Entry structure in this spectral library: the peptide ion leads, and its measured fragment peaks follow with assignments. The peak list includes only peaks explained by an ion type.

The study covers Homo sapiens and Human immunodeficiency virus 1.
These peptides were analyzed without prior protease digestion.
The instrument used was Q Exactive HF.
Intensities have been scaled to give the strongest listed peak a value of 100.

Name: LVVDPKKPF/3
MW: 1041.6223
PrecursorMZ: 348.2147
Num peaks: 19
86.10 26 imm. L/I
120.08 10 imm. F
166.09 2 y1
171.15 5 internal VV-28
185.16 32 a2
199.14 3 internal VV
213.16 17 b2
215.10 3 internal VD
226.15 7 internal PK
257.20 3 internal KK
263.14 10 y2
314.17 3 internal VVD
354.25 5 internal PKK
391.23 5 y3
519.33 6 y4
616.38 100 y5
731.41 3 y6
830.47 3 y7
929.54 3 y8
Assignment confidence: 0.99

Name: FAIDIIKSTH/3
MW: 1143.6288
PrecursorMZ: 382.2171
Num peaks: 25
84.08 2 imm. K-17
86.10 35 imm. L/I
110.07 7 imm. H
120.08 100 imm. F
156.08 10 y1
157.13 18 internal AI-28
185.13 6 internal AI
191.12 14 a2
201.12 6 internal ID-28
219.11 5 b2
229.12 6 internal ID
242.19 2 internal IK
257.12 2 y2
300.16 8 internal AID
342.20 3 internal IDI
344.16 7 y3
413.24 2 internal AIDI
447.22 1 b4
472.25 12 y4
585.33 12 y5
698.42 9 y6
795.44 2 y7-18
813.45 23 y7
926.53 7 y8
997.57 5 y9
Assignment confidence: 0.99

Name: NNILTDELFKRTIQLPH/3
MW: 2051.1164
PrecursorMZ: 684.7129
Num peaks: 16
156.08 16 y1
212.07 13 b2-17
229.09 51 b2
235.12 23 y2-18
253.13 47 y2
314.18 5 a3
325.15 10 b3-17
342.18 37 b3
366.21 5 y3
455.26 5 b4
1381.79 11 y11
1496.82 14 y12
1597.87 66 y13
1692.94 12 y14-18
1710.95 100 y14
1824.04 32 y15
Assignment confidence: 0.99